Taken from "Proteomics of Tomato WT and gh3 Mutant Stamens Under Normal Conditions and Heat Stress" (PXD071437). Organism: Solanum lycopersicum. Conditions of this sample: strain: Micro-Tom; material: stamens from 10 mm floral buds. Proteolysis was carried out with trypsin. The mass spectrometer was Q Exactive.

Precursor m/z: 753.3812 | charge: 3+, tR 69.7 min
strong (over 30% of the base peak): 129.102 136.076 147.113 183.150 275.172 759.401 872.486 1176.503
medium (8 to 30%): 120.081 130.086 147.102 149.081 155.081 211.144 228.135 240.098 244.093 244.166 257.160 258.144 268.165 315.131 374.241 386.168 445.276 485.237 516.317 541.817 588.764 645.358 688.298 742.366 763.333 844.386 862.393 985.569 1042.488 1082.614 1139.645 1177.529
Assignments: y1 +K 147.113, y2 +Q 275.172, y3 +V 374.241, y4 +A 445.276, y5 +A 516.317, y6 +E 645.358, y7 +N 759.401, y8 +I 872.486, y9 +L 985.569, y10 +P 1082.614, y10²⁺ 541.817, y11 +G 1139.645, b8 763.333, b9 +V 862.393, y1-NH3 130.086, y2-H2O 257.160, y2-NH3 258.144, y7-NH3 742.366, b7-H2O 688.298, b9-H2O 844.386, a2 129.102, int. GP 155.081, int. PL-CO 183.150, int. PL 211.144, int. IN 228.135, int. NE 244.093, int. GPL 268.165, int. EQG 315.131, int. NEAA 386.168, F immonium 120.081
Best hit: VGDGFTEGVEQGPLINEAAVQK [very high]
Modified residues: none
Calculated mass: 2257.1226 Da
Mass error: -0.4 ppm
Intensity explained: 79%
Bonds covered: 13 of 21
From protein: Succinate-semialdehyde dehydrogenase (LeSSADH, B1Q3F8)
Stretches of unproven order: V1-G8, E10-Q11